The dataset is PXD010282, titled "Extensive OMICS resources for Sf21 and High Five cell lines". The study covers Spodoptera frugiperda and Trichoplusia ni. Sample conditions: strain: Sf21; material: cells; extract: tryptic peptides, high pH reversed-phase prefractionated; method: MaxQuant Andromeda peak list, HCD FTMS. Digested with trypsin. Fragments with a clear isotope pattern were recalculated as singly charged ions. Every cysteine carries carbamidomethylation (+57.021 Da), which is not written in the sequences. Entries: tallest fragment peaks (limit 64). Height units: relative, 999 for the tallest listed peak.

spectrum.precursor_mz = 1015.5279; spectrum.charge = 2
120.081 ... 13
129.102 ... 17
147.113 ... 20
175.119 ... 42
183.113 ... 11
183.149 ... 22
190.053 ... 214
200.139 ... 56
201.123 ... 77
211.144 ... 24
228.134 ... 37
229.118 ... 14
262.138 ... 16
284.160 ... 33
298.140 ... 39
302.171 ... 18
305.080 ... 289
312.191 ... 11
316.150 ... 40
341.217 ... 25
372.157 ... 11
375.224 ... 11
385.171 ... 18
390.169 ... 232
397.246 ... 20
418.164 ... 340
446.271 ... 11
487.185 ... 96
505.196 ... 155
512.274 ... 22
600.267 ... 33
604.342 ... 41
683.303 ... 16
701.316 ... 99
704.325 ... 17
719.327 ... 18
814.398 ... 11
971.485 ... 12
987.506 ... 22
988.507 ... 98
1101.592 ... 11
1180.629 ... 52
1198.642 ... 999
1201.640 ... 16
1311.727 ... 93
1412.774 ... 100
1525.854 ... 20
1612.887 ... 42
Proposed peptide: [+42.0106]-M[+15.9949]DISLTIPLPSAESASLAR
Estimated probability: 99%
Could also be: nothing close
Mods: acetylation on the N-terminus and oxidation on M1; Precursor mass error: +0.5 ppm; Explained intensity: 91%; Cleavages seen: 12 of 18; From protein: L antigen family member 3 (LOC118267314, A0A9R0EJ31); Residues: 1-19; Protein's organism: Spodoptera frugiperda; Observed mass: 2029.041 Da
Matched peaks: y12 1198.642, b3 418.164, b2 305.080, a3 390.169, b1 190.053, b4 505.196, y14 1412.774, b6-H2O 701.316, y10 988.507, b4-H2O 487.185, y13 1311.727, internal-IS 201.123, y12-H2O 1180.629, y1 175.119, y16 1612.887, y6 604.342, internal-DIS 316.150, internal-DIS-H2O 298.140, internal-SLT-H2O 284.160, b5-H2O 600.267, internal-IP 211.144, internal-IP-CO 183.149, y15 1525.854, internal-SLT 302.171, b6 719.327, internal-PSAE 385.171, internal-DI 229.118, y10-NH3 971.485, internal-TIP 312.191, b7-H2O 814.398, internal-IS-H2O 183.113, y11 1101.592, y4 446.271